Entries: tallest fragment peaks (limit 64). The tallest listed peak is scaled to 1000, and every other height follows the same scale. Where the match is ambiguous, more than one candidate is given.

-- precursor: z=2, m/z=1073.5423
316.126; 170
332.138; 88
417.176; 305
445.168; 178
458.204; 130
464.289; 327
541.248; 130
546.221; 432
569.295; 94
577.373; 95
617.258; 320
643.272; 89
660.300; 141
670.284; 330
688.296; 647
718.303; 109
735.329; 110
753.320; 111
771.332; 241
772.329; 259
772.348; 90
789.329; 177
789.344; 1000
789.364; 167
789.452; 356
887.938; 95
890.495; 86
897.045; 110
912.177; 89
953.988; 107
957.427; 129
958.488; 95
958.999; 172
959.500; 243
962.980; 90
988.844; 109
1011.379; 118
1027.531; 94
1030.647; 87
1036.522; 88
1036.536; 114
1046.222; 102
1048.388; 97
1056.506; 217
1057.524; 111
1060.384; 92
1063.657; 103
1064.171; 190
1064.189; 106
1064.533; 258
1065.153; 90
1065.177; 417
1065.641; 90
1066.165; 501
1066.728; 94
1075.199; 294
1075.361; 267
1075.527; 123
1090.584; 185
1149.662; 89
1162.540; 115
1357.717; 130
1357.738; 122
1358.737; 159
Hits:
- TEWEAATPAVAETPDIKLFG (confidence 99%)
Modified residues: none
Mass error: +3.3 ppm
Cleavages seen: 12 of 19
Protein: Small ribosomal subunit protein uS7 (Rps5, P97461)
Position in protein: 2-21
Organism: Mus musculus
Observed mass: 2145.070 Da
Stretches of unproven order: T1-E2, P8-A9, A11-E12, P14-D15, K17-G20
Peak annotations: y4 = 464.289; y5 = 577.373; y7 = 789.452; y8 = 890.495; y10 = 1090.584; y13 = 1357.738; y18++ = 958.488; b3 = 417.176; b4 = 546.221; b5 = 617.258; b6 = 688.296; b7 = 789.344; b9 = 957.427; b10 = 1056.506; b6-H2O = 670.284; b7-H2O = 771.332; b18-NH3++ = 953.988; a6 = 660.300; precursor-H2O++ = 1064.533; int WEAA = 458.204; int PAVAET = 569.295; y13 isotope = 1358.737

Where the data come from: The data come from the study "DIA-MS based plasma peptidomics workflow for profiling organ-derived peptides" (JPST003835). The sample was taken from Mus musculus. Endogenous peptide extraction from mouse plasma (6 µL equivalent) and organs (400 µg equivalent); timsTOF HT LC-MS with DDA and DIA acquisition; some liver DDA runs compare precursor charge ranges 1-5 and 2-5. The experiment did not involve protease digestion of the sample. MS instrument: timsTOF HT.